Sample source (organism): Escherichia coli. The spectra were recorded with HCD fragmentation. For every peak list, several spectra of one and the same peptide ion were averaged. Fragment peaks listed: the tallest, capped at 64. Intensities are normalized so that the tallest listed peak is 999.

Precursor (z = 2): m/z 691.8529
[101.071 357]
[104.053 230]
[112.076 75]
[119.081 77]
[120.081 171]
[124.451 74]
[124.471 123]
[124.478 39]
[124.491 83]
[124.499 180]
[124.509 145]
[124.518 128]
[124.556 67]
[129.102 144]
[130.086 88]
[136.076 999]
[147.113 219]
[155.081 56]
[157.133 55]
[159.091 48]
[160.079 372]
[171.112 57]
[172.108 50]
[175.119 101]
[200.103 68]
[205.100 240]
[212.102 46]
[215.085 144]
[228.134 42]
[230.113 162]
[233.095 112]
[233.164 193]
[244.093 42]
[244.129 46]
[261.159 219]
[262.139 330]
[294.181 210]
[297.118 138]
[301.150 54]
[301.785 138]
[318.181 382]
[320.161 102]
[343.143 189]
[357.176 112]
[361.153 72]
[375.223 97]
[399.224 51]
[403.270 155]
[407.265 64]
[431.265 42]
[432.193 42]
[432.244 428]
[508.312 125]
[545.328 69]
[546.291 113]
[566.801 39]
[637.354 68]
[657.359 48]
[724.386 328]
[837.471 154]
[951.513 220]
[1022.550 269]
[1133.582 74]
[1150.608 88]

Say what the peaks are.
101.071,immonium Q
104.053,immonium M
120.081,immonium F
129.102,y1-H2O
130.086,y1-NH3
147.113,y1
205.100,a2
215.085,b2-H2O
233.095,b2
294.181,y2
301.150,internal-TQA
343.143,b3-H2O
361.153,b3
407.265,y3
432.193,b4
508.312,y4
566.801,y10-H2O^2
637.354,y5
724.386,y6
837.471,y7
951.513,y8
1022.550,y9
1133.582,y10-NH3
1150.608,y10

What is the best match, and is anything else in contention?
MTQANLSETLFK
Confidence: 0.99

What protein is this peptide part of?
Esterase FrsA (frsA, P04335), residues 1 to 12.

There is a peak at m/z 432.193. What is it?
That peak, m/z 432.193, is b4: the first 4 residues (MTQA), charge 1+.